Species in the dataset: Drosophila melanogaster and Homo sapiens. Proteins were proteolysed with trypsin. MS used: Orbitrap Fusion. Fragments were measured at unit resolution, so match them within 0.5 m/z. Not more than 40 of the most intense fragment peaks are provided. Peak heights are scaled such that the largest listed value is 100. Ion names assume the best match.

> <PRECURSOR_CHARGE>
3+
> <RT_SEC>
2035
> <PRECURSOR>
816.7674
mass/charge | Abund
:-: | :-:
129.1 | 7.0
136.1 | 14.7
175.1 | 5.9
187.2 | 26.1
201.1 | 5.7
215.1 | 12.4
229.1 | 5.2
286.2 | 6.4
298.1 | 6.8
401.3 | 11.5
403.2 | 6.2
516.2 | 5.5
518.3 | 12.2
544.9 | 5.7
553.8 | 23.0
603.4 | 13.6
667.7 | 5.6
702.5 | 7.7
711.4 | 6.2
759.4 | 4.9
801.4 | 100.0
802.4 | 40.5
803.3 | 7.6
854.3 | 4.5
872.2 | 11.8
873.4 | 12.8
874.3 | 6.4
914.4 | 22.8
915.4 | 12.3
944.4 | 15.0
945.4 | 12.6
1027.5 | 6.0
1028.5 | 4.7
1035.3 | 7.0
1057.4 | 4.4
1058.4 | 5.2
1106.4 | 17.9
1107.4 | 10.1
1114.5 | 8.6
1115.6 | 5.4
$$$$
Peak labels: 136.1 immonium Y, 175.1 y1, 201.1 b2, 286.2 y2-H2O, 401.3 y7²⁺, 518.3 b9²⁺, 553.8 b10²⁺, 603.4 b11²⁺, 667.7 b12²⁺, 711.4 b13²⁺, 801.4 y7, 802.4 y7 13C, 854.3 b8-H2O, 872.2 b8, 873.4 b16²⁺, 914.4 y8, 915.4 y8 13C, 1027.5 y9, 1028.5 y9 13C, 1035.3 b9, 1106.4 b10, 1107.4 b10 13C, 1114.5 y10, 1115.6 y10 13C
Rank 1: EATKVDEVYAVESLIPSSLLER, probability 0.99
Modified residues: none
Molecular formula: C108H178N26O38
Calculated monoisotopic mass: 2447.2795 Da
Mass error: +0.3 ppm
Share of listed intensity explained: 73%
Bonds covered: 11 of 21
Taxon: Drosophila melanogaster